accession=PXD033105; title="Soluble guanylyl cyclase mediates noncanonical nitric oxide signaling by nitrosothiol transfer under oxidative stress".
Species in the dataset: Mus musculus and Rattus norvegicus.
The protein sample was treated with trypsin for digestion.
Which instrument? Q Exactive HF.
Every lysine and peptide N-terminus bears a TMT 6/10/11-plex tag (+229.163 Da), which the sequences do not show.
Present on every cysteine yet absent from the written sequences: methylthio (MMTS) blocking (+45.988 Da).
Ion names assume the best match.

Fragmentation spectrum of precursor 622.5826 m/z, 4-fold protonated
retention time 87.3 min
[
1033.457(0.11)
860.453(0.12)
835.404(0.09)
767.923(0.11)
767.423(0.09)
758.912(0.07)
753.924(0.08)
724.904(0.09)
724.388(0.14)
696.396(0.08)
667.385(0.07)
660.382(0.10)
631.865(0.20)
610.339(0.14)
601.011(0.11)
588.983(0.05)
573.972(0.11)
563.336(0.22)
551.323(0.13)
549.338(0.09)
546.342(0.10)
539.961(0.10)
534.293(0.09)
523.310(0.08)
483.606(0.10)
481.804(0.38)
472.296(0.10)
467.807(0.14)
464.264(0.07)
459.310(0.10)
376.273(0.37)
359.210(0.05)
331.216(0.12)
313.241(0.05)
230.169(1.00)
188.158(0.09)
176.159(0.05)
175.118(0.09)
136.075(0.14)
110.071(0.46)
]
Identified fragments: imm. H = 110.071, imm. Y = 136.075, tag ion = 230.169, y1 = 376.273, y2-64 = 459.310, b8(3+) = 464.264, b4(2+) = 481.804, y2 = 523.310, y3-64 = 546.342, b5(2+) = 563.336, y3 = 610.339, b6(2+) = 631.865, y4-64 = 660.382, b7(2+) = 667.385, y4 = 724.388, b10-18(2+) = 758.912, b10(2+) = 767.923, y5-17 = 835.404
Sequences that fit:
1) FKVEYHAGGSTQNSM[Oxidation]K | 99%
Formula: C101[13C]12H178N25[15N]3O32S | Precursor error: -7.4 ppm | Explained intensity: 65% | Cleavages seen: 10 of 15 | Neutral mass: 2486.301 Da | Order not fixed by the main ion series: F1-E4, G9-S10, T11-Q12